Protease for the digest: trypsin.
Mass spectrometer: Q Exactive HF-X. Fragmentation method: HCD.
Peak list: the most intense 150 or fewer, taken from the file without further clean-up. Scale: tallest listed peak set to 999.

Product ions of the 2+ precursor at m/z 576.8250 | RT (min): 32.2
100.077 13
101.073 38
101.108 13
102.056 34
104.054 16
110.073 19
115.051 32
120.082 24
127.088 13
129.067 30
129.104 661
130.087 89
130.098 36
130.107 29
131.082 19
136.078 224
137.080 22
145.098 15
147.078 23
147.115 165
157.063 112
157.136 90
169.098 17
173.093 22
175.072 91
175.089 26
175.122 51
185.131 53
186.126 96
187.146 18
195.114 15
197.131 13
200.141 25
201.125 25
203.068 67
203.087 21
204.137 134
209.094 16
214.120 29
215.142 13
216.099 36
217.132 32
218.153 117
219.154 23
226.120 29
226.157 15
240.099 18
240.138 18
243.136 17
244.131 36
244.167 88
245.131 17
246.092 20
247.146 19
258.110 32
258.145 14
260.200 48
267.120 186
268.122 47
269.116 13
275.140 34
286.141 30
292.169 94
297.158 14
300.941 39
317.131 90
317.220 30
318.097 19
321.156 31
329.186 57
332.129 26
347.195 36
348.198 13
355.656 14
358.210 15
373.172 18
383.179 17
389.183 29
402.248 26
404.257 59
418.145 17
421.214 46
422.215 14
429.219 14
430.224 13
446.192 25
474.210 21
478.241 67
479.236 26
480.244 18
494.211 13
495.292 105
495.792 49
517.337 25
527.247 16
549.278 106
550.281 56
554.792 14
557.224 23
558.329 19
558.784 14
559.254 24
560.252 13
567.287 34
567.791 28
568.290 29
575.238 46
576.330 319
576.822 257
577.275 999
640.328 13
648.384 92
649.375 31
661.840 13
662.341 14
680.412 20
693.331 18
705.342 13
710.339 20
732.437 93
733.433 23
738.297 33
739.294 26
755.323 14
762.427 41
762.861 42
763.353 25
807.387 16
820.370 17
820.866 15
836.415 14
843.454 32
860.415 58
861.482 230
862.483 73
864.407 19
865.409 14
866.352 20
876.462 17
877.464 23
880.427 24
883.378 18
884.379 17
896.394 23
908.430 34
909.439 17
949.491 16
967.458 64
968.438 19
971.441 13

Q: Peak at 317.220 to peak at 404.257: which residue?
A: A difference of 87.037 is observed; it matches serine (S), residue mass 87.032.

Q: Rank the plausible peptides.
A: YKESQLSIGK
Certainty: 99%
Close rivals: none in contention

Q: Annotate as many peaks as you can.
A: 101.073 imm Q | 101.108 imm K | 102.056 imm E | 129.104 y1-H2O | 130.087 y1-NH3 | 130.107 y1-H2O+i | 136.078 imm Y | 137.080 imm Y+i | 147.115 y1 | 186.126 y2-H2O | 204.137 y2 | 275.140 b2-NH3 | 292.169 b2 | 317.220 y3 | 329.186 int SQL | 358.210 y7-NH3^2 | 404.257 y4 | 421.214 b3 | 422.215 b3+i | 495.292 y9^2 | 495.792 y9^2+i | 517.337 y5 | 576.822 p^2 | 732.437 y7 | 733.433 y7+i | 861.482 y8 | 862.483 y8+i